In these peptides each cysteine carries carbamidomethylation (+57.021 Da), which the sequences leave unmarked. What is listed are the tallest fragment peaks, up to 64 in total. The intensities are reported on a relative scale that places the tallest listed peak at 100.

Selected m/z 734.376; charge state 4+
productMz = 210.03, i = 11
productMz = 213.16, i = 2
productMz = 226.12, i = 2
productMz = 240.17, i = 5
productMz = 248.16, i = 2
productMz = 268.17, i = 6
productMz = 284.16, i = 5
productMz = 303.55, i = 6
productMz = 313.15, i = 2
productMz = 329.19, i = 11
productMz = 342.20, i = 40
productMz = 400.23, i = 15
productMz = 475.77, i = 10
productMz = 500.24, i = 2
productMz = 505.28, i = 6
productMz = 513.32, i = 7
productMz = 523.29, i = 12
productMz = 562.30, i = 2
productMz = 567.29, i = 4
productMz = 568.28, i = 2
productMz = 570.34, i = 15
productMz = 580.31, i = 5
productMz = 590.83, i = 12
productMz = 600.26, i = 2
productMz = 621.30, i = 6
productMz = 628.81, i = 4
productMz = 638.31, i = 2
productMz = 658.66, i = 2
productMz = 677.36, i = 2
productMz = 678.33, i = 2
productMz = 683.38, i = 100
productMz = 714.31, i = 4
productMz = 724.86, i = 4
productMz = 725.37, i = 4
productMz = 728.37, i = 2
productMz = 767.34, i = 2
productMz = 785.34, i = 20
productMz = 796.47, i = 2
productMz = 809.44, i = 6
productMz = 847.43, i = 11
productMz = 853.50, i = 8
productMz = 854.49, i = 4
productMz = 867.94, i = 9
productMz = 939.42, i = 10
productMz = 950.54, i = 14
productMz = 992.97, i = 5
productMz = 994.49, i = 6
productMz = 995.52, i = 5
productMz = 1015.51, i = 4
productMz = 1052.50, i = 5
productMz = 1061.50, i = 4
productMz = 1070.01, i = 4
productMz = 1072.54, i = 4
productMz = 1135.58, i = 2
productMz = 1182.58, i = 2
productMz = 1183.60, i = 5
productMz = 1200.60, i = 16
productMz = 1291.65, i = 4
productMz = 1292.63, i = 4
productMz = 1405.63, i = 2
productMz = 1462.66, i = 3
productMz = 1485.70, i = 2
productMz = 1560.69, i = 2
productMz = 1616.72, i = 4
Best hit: GPTGPIGPP[Oxidation]GPAGQP[Oxidation]GDKGEGGAPGLP[Oxidation]GIAGPR, 70% or anything else, 30%
Fragment matches:
683.38	y7
342.20	y7 2+
1200.60	b14
570.34	y6
400.23	y4
950.54	y10
523.29	b6
329.19	y3
847.43	b10
475.77	y10 2+
867.94	y19 2+
513.32	y5
268.17	internal GPI
505.28	b6-H2O
580.31	b7
992.97	b23 2+
284.16	internal GLP[Oxidation]
1070.01	b25 2+
1061.50	b25-NH3 2+
1072.54	b13
677.36	b8
796.47	y8
1485.70	b17
313.15	b4
562.30	b7-H2O
226.12	internal GPA
600.26	internal P[Oxidation]GDKGE

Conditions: This one is from Homo sapiens. The sample: material: aortic valve leaflet; extract: 4 M guanidine hydrochloride extract (core matrisome), deglycosylated. Proteolytic enzyme: trypsin. Spectra were acquired by HCD fragmentation; the instrument was Q Exactive HF.